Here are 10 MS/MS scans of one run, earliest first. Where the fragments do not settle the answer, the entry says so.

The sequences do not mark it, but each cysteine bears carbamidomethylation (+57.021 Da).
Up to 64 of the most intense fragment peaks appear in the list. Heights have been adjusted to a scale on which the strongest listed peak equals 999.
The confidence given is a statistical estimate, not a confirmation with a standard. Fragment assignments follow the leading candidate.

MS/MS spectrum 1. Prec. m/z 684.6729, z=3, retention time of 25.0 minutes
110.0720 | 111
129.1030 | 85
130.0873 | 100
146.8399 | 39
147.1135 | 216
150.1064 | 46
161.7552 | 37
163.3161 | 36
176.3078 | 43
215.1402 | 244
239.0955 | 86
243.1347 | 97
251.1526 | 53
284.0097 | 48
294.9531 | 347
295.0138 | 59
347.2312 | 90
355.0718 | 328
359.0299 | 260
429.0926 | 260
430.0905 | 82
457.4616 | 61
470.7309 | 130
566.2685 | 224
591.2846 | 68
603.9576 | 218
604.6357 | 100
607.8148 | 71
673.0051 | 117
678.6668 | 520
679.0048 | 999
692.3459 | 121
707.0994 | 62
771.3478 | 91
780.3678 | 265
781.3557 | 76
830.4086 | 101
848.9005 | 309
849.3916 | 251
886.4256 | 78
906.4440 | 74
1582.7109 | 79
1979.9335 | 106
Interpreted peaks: 147.1135 (y1 +K); 347.2312 (y3 +TV); 692.3459 (y6 +TED); 607.8148 (y10(2+)); 780.3678 (y13(2+) +N[Deamidated]TE); 848.9005 (y14(2+) +H); 566.2685 (y14(3+)); 243.1347 (b2 +EI); 129.1030 (y1-H2O); 130.0873 (y1-NH3); 470.7309 (y8-NH3(2+)); 771.3478 (y13-H2O(2+)); 591.2846 (b5-NH3); 215.1402 (a2); 678.6668 (precursor-H2O(3+)); 679.0048 (precursor-NH3(3+)); 251.1526 (int LH); 110.0720 (immonium H)
Candidates:
1. EILHN[Deamidated]TEKEQHTEDTVK (80%)
2. EILHNTEKEQ[Deamidated]HTEDTVK (5%)
Protein: Leucine-rich repeat flightless-interacting protein 1 (LRRFIP1, Q32MZ4)

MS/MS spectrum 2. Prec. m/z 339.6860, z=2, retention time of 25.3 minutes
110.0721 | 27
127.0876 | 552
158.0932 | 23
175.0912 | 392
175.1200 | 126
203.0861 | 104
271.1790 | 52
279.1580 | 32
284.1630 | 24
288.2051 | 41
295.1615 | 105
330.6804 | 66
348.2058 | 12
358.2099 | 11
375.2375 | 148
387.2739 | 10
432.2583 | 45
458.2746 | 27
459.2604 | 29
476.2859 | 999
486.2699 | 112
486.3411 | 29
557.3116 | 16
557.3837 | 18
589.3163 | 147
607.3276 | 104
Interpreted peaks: 175.1200 (y1 +R); 288.2051 (y2 +L); 375.2375 (y3 +S); 476.2859 (y4 +T); 607.3276 (y5 +M); 203.0861 (b2 +AM); 158.0932 (y1-NH3); 271.1790 (y2-NH3); 358.2099 (y3-NH3); 458.2746 (y4-H2O); 459.2604 (y4-NH3); 589.3163 (y5-H2O); 295.1615 (y5-H2O(2+)); 175.0912 (a2); 330.6804 (precursor-H2O(2+))
Candidates:
1. AMTSLR (99%)
Calculated monoisotopic mass: 677.3530 Da; Matched intensity: 73%; Protein: Protein flightless-1 homolog (FLII, Q13045)

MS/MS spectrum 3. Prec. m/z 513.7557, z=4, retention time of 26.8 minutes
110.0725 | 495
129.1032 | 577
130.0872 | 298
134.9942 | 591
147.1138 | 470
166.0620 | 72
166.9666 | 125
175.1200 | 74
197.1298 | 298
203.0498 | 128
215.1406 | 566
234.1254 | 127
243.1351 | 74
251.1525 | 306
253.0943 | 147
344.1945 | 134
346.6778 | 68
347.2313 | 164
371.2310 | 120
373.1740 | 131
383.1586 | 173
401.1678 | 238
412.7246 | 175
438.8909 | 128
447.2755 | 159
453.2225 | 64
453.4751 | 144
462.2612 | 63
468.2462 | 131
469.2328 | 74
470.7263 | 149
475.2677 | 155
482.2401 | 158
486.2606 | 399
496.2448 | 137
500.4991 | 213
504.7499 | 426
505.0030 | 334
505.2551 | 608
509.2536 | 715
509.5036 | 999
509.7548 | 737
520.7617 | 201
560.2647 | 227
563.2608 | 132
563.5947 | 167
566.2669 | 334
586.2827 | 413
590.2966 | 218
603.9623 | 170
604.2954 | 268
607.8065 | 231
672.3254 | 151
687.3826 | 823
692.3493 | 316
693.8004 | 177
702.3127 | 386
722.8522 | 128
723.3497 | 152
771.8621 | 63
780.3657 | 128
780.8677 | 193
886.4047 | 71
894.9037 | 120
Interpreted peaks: 147.1138 (y1 +K); 347.2313 (y3 +TV); 462.2612 (y4 +D); 692.3493 (y6 +TE); 346.6778 (y6(2+)); 607.8065 (y10(2+)); 672.3254 (y11(2+) +E); 722.8522 (y12(2+) +T); 482.2401 (y12(3+)); 780.3657 (y13(2+) +N[Deamidated]); 566.2669 (y14(3+) +H); 603.9623 (y15(3+) +L); 453.2225 (y15(4+)); 243.1351 (b2 +EI); 129.1032 (y1-H2O); 130.0872 (y1-NH3); 470.7263 (y8-NH3(2+)); 475.2677 (b4-H2O); 590.2966 (b5-H2O); 894.9037 (b15-H2O(2+)); 215.1406 (a2); 509.2536 (precursor-H2O(4+)); 509.5036 (precursor-NH3(4+)); 110.0725 (immonium H); 509.7548 (precursor-NH3(4+) M+1); 604.2954 (y15(3+) M+1); 723.3497 (y12(2+) M+1); 780.8677 (y13(2+) M+1)
Candidates:
1. EILHN[Deamidated]TEKEQHTEDTVK (98%)
Calculated monoisotopic mass: 2050.9807 Da; Matched intensity: 50%; Protein: Leucine-rich repeat flightless-interacting protein 1 (LRRFIP1, Q32MZ4)

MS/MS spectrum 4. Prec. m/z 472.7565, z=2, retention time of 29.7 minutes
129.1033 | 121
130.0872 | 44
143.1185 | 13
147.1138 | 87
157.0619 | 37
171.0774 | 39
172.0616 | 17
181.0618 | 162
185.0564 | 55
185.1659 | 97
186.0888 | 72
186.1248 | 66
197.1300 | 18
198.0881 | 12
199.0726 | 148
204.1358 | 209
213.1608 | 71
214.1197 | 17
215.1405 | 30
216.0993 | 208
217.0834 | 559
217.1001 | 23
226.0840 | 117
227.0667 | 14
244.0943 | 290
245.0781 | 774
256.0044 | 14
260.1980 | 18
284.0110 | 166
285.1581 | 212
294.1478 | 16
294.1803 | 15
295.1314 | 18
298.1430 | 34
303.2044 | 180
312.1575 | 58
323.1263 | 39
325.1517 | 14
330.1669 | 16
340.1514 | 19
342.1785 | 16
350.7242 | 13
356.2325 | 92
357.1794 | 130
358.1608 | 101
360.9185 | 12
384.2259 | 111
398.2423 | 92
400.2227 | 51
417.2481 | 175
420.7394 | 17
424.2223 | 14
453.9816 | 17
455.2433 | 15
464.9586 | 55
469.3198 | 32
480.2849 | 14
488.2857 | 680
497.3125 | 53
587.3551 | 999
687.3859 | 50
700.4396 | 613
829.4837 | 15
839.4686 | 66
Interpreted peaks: 147.1138 (y1 +K); 204.1358 (y2 +G); 303.2044 (y3 +V); 417.2481 (y4 +N); 488.2857 (y5 +A); 587.3551 (y6 +V); 294.1803 (y6(2+)); 700.4396 (y7 +I); 350.7242 (y7(2+)); 829.4837 (y8 +E); 245.0781 (b2 +N[Deamidated]E); 358.1608 (b3 +I); 129.1033 (y1-H2O); 130.0872 (y1-NH3); 186.1248 (y2-H2O); 400.2227 (y4-NH3); 227.0667 (b2-H2O); 340.1514 (b3-H2O); 217.0834 (a2); 330.1669 (a3); 185.1659 (int IV-CO); 186.0888 (int AN); 213.1608 (int IV); 214.1197 (int NV); 285.1581 (int VAN); 342.1785 (int ANVG); 384.2259 (int VANV); 398.2423 (int IVAN)
Candidates:
1. N[Deamidated]EIVANVGK (90%)
Calculated monoisotopic mass: 943.4975 Da; Matched intensity: 72%; Protein: Leucine-rich repeat flightless-interacting protein 1 (LRRFIP1, Q32MZ4)

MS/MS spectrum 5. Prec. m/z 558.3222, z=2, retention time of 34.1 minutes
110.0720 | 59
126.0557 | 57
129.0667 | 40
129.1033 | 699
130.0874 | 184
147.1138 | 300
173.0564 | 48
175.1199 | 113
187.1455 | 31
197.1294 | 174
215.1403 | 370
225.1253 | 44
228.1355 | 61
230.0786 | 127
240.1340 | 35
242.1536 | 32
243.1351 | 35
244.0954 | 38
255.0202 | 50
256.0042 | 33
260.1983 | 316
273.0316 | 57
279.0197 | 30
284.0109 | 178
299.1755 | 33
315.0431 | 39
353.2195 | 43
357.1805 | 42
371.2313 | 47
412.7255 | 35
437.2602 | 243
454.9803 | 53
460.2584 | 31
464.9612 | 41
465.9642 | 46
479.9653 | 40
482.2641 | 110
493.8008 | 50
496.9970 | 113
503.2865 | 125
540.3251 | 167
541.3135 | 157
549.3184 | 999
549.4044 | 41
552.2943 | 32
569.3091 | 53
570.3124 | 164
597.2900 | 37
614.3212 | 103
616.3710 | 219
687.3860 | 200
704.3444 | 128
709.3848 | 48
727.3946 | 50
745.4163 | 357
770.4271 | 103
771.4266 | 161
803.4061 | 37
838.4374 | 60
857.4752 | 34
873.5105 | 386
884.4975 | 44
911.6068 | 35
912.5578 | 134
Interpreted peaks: 147.1138 (y1 +K); 260.1983 (y2 +L); 503.2865 (y4 +NE); 616.3710 (y5 +L); 745.4163 (y6 +E); 873.5105 (y7 +K); 437.2602 (y7(2+)); 493.8008 (y8(2+) +I); 243.1351 (b2 +EI); 371.2313 (b3 +K); 129.1033 (y1-H2O); 130.0874 (y1-NH3); 225.1253 (b2-H2O); 353.2195 (b3-H2O); 482.2641 (b4-H2O); 838.4374 (b7-H2O); 215.1403 (a2); 549.3184 (precursor-H2O(2+)); 228.1355 (int LN); 244.0954 (int NE); 357.1805 (int ELN)
Candidates:
1. EIKELNELK (99%)
Calculated monoisotopic mass: 1114.6234 Da; Matched intensity: 59%; Protein: Leucine-rich repeat flightless-interacting protein 1 (LRRFIP1, Q32MZ4)

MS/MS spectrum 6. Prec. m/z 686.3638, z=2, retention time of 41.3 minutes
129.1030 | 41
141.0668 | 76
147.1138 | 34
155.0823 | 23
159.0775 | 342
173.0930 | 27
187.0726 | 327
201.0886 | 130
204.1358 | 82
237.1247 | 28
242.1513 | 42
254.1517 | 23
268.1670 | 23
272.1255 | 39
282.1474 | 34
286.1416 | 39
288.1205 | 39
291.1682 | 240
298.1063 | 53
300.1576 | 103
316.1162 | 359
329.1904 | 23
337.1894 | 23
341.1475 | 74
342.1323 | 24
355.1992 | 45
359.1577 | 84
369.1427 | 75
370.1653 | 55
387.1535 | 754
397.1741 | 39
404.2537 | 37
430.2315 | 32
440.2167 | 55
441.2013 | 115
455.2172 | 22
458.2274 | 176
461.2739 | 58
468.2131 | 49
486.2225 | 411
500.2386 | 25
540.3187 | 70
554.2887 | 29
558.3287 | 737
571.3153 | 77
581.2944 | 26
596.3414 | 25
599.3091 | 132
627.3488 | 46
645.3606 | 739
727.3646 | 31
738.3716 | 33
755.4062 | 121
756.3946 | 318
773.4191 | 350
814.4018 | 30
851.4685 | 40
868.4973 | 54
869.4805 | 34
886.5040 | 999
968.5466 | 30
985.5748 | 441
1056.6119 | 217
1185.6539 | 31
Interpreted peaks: 147.1138 (y1 +K); 204.1358 (y2 +G); 291.1682 (y3 +S); 404.2537 (y4 +L); 461.2739 (y5 +G); 558.3287 (y6 +P); 645.3606 (y7 +S); 773.4191 (y8 +Q); 886.5040 (y9 +L); 985.5748 (y10 +V); 1056.6119 (y11 +A); 1185.6539 (y12 +E); 187.0726 (b2 +N[Deamidated]A); 316.1162 (b3 +E); 387.1535 (b4 +A); 486.2225 (b5 +V); 599.3091 (b6 +L); 727.3646 (b7 +Q); 814.4018 (b8 +S); 129.1030 (y1-H2O); 540.3187 (y6-H2O); 627.3488 (y7-H2O); 755.4062 (y8-H2O); 756.3946 (y8-NH3); 868.4973 (y9-H2O); 869.4805 (y9-NH3); 968.5466 (y10-NH3); 298.1063 (b3-H2O); 369.1427 (b4-H2O); 468.2131 (b5-H2O); 581.2944 (b6-H2O); 159.0775 (a2); 288.1205 (a3); 359.1577 (a4); 458.2274 (a5); 571.3153 (a6); 155.0823 (int PG); 173.0930 (int AE-CO); 201.0886 (int AE); 242.1513 (int LQ); 268.1670 (int PGL); 272.1255 (int AEA); 282.1474 (int EAV-H2O); 300.1576 (int EAV); 355.1992 (int SPGL)
Candidates:
1. N[Deamidated]AEAVLQSPGLSGK (99%)
Calculated monoisotopic mass: 1370.7042 Da; Matched intensity: 91%; Protein: Protein flightless-1 homolog (FLII, Q13045)

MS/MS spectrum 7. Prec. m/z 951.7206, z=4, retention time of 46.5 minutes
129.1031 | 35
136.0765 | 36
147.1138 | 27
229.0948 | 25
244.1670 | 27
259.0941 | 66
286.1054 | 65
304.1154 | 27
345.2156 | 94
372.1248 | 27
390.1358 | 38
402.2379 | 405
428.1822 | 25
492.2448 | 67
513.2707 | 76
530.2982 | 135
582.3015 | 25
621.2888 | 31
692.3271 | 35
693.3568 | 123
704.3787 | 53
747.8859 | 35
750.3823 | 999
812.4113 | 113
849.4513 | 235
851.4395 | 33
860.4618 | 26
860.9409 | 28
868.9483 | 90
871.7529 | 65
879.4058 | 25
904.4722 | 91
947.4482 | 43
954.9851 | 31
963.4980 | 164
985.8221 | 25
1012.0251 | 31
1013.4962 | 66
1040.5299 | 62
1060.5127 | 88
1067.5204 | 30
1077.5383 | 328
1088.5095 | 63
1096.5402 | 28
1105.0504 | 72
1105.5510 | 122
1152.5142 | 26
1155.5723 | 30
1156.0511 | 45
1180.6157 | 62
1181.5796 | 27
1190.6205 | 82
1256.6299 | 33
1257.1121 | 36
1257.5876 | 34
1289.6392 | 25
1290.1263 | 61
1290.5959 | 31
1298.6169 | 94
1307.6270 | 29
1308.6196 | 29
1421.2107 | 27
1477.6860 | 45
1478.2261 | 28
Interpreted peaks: 147.1138 (y1 +K); 345.2156 (y3 +PT); 402.2379 (y4 +G); 530.2982 (y5 +Q); 693.3568 (y6 +Y); 750.3823 (y7 +G); 849.4513 (y8 +V); 963.4980 (y9 +N); 1077.5383 (y10 +N); 1190.6205 (y11 +L); 259.0941 (b2 +EE); 390.1358 (b3 +M); 1067.5204 (b9); 1180.6157 (b10 +I); 704.3787 (b12(2+) +LN); 747.8859 (b13(2+) +S); 812.4113 (b14(2+) +E); 868.9483 (b15(2+) +I); 904.4722 (b16(2+) +A); 954.9851 (b17(2+) +T); 1012.0251 (b18(2+) +N); 1040.5299 (b19(2+) +G); 1105.0504 (b20(2+) +E); 1155.5723 (b21(2+) +T); 871.7529 (b24(3+) +SDT); 129.1031 (y1-H2O); 513.2707 (y5-NH3); 1060.5127 (y10-NH3); 372.1248 (b3-H2O); 879.4058 (b7-H2O); 582.3015 (b10-NH3(2+)); 1096.5402 (b20-NH3(2+)); 1298.6169 (b24-NH3(2+)); 229.0948 (int NN); 286.1054 (int TSD-H2O); 304.1154 (int TSD); 136.0765 (immonium Y); 1105.5510 (b20(2+) M+1)
Candidates:
1. EEMLEKHGIILNSEIATNGETSDTLNNVGYQGPTK with an M+1 precursor (60%)
2. EEMLEKHGIILNSEIATN[Deamidated]GETSDTLNNVGYQGPTK (25%)
Protein: Leucine-rich repeat flightless-interacting protein 1 (LRRFIP1, Q32MZ4)

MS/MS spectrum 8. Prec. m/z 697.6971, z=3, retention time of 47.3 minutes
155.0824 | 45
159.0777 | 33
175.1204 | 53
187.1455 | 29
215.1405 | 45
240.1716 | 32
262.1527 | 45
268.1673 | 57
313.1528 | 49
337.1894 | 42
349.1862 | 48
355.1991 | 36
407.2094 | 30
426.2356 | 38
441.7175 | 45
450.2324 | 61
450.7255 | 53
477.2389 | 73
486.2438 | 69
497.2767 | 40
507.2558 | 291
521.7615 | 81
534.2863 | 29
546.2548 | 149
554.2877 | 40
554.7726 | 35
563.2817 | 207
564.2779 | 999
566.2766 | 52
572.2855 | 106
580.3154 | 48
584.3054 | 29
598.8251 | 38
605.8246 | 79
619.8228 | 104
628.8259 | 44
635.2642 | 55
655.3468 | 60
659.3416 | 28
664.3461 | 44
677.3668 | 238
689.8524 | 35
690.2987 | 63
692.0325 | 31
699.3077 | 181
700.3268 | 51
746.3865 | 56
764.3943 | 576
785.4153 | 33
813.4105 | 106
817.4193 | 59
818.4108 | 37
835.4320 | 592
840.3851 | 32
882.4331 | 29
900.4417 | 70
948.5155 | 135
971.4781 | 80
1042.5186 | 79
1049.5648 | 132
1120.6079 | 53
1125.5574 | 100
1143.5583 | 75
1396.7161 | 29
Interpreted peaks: 175.1204 (y1 +R); 262.1527 (y2 +S); 349.1862 (y3 +S); 450.2324 (y4 +T); 507.2558 (y5 +G); 564.2779 (y6 +G); 677.3668 (y7 +L); 764.3943 (y8 +S); 835.4320 (y9 +A); 948.5155 (y10 +L); 1049.5648 (y11 +T); 1120.6079 (y12 +A); 546.2548 (b5); 700.3268 (b7 +PG); 813.4105 (b8 +L); 407.2094 (b8(2+)); 900.4417 (b9 +S); 450.7255 (b9(2+)); 971.4781 (b10 +A); 486.2438 (b10(2+)); 1042.5186 (b11 +A); 521.7615 (b11(2+)); 1143.5583 (b12 +T); 572.2855 (b12(2+)); 628.8259 (b13(2+) +L); 664.3461 (b14(2+) +A); 746.3865 (y8-H2O); 817.4193 (y9-H2O); 818.4108 (y9-NH3); 313.1528 (b6-H2O(2+)); 882.4331 (b9-H2O); 441.7175 (b9-H2O(2+)); 477.2389 (b10-H2O(2+)); 1125.5574 (b12-H2O); 563.2817 (b12-H2O(2+)); 619.8228 (b13-H2O(2+)); 655.3468 (b14-H2O(2+)); 1396.7161 (b15-H2O); 785.4153 (a8); 155.0824 (int PG); 159.0777 (int SA); 187.1455 (int TL-CO); 215.1405 (int TL); 268.1673 (int PGL); 355.1991 (int PGLS); 426.2356 (int PGLSA); 497.2767 (int PGLSAA)
Candidates:
1. GSRNMPGLSAATLASLGGTSSR (99%)
Calculated monoisotopic mass: 2090.0539 Da; Matched intensity: 87%; Protein: Leucine-rich repeat flightless-interacting protein 1 (LRRFIP1, Q32MZ4)

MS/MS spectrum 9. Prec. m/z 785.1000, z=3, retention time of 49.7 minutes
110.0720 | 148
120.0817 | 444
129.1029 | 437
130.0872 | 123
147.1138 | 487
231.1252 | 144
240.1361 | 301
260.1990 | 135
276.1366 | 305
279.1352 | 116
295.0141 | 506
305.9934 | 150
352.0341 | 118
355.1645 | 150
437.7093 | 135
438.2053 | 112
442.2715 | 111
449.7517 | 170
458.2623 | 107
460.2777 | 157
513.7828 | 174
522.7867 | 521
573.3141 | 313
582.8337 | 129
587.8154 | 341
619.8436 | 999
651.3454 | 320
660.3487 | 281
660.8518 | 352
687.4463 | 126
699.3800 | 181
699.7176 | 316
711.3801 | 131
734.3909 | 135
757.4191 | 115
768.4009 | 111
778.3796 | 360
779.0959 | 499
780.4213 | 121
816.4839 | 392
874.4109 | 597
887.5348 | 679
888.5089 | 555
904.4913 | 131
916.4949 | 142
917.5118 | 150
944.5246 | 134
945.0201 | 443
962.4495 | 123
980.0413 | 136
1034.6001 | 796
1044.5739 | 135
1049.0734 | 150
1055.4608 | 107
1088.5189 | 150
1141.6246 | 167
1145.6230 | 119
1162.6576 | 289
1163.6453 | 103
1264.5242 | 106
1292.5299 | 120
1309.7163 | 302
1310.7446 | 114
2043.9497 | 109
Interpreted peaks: 147.1138 (y1 +K); 260.1990 (y2 +L); 460.2777 (y4 +EA); 687.4463 (y6 +VK); 816.4839 (y7 +E); 887.5348 (y8 +A); 1034.6001 (y9 +F); 1162.6576 (y10 +Q); 1309.7163 (y11 +F); 944.5246 (y16(2+)); 980.0413 (y17(2+) +A); 916.4949 (b8); 1044.5739 (b9 +Q); 522.7867 (b9(2+)); 660.3487 (b11(2+) +FQ); 129.1029 (y1-H2O); 130.0872 (y1-NH3); 442.2715 (y4-H2O); 1145.6230 (y10-NH3); 573.3141 (y10-NH3(2+)); 240.1361 (b2-H2O); 449.7517 (b8-H2O(2+)); 513.7828 (b9-H2O(2+)); 587.8154 (b10-NH3(2+)); 651.3454 (b11-H2O(2+)); 888.5089 (a8); 779.0959 (precursor-H2O(3+)); 276.1366 (int QF); 110.0720 (immonium H); 120.0817 (immonium F); 660.8518 (b11(2+) M+1)
Candidates:
1. EKHAHSILQFQFAEVKEALK (99%)
Calculated monoisotopic mass: 2352.2590 Da; Matched intensity: 58%; Protein: Leucine-rich repeat flightless-interacting protein 1 (LRRFIP1, Q32MZ4)

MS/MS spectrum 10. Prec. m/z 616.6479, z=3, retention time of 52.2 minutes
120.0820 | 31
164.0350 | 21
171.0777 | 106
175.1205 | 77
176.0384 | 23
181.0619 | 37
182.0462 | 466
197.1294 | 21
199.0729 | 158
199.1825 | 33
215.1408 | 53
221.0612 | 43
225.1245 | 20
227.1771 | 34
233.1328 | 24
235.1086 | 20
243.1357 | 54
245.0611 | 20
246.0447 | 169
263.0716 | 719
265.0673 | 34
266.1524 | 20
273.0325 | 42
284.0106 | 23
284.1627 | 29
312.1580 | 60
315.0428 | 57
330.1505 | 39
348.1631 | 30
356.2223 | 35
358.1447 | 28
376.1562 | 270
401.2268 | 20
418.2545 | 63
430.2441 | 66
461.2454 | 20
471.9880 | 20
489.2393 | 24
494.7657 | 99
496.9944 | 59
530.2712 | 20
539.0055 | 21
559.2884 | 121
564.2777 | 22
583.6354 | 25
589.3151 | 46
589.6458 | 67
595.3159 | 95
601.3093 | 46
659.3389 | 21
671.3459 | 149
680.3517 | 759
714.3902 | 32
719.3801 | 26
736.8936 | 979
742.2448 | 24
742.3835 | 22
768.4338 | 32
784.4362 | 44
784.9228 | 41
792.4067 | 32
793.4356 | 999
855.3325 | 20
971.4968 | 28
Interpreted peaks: 175.1205 (y1 +R); 418.2545 (y3 +SR); 430.2441 (y7(2+)); 494.7657 (y8(2+) +E); 559.2884 (y9(2+) +E); 680.3517 (y11(2+) +EL); 736.8936 (y12(2+) +L); 793.4356 (y13(2+) +L); 263.0716 (b2 +DM[Oxidation]); 376.1562 (b3 +L); 489.2393 (b4 +L); 401.2268 (y3-NH3); 530.2712 (y4-NH3); 601.3093 (y5-NH3); 714.3902 (y6-NH3); 971.4968 (y8-NH3); 671.3459 (y11-H2O(2+)); 784.4362 (y13-H2O(2+)); 784.9228 (y13-NH3(2+)); 199.0729 (b2-CH4SO); 245.0611 (b2-H2O); 312.1580 (b3-CH4SO); 358.1447 (b3-H2O); 348.1631 (a3); 461.2454 (a4); 595.3159 (precursor-CH4SO(3+)); 199.1825 (int LL-CO); 215.1408 (int LE-CO); 225.1245 (int LE-H2O); 227.1771 (int LL); 243.1357 (int LE); 356.2223 (int LLE)
Candidates:
1. DM[Oxidation]LLELEEQLAESRR (99%)
Calculated monoisotopic mass: 1846.9095 Da; Matched intensity: 76%; Protein: Leucine-rich repeat flightless-interacting protein 1 (LRRFIP1, Q32MZ4)

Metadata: Organism(s): Homo sapiens. The sample was digested using trypsin. Tandem mass spectra were obtained by HCD.